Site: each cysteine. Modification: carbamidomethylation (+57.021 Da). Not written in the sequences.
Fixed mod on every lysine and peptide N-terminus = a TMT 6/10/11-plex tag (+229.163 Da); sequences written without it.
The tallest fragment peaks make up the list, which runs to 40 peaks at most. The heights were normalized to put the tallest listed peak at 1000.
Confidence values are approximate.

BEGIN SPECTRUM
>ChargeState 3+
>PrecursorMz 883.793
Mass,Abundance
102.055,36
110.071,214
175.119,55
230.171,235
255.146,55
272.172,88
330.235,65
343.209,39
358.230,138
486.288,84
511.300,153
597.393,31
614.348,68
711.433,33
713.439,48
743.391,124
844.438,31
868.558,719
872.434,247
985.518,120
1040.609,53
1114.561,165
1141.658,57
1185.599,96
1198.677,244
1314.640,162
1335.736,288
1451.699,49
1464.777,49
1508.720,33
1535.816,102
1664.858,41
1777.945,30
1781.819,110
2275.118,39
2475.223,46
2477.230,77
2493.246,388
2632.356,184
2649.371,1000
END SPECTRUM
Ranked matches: {"QQQEELEAEHGTGDKPAAPR": 0.99}
Modifications: only the fixed ones | Chemical formula: C106[13C]8H183N31[15N]2O39 | Explained intensity: 87% | Bond coverage: 17 of 19 | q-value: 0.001 | Organism: Homo sapiens | Stretches of unproven order: G13-D14, P16-A17
Labelled peaks: imm. E = 102.06, imm. H = 110.07, y_1 = 175.12, tag ion = 230.17, y_2-NH3 = 255.15, y_2 = 272.17, a_1 = 330.24, y_3 = 343.21, b_1 = 358.23, b_2 = 486.29, y_5 = 511.30, int KPAA = 597.39, b_3 = 614.35, b_4 = 743.39, a_5 = 844.44, y_6 = 868.56, b_5 = 872.43, b_6 = 985.52, y_8 = 1040.61, b_7 = 1114.56, y_9 = 1141.66, b_8 = 1185.60, y_10 = 1198.68, b_9 = 1314.64, y_11 = 1335.74, b_10 = 1451.70, y_12 = 1464.78, b_11 = 1508.72, y_13 = 1535.82, y_14 = 1664.86, y_15 = 1777.95, b_14 = 1781.82, y_19-NH3 = 2275.12, parent = 2649.37

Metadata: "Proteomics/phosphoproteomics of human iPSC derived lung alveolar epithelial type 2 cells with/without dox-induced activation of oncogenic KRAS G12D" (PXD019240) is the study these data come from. The analysed material came from Homo sapiens. Proteins were cut into peptides with trypsin. Instrument of acquisition: Q Exactive HF-X. Peaks come from MaxQuant's processed lists, in which most multiply charged fragments are given as 1+.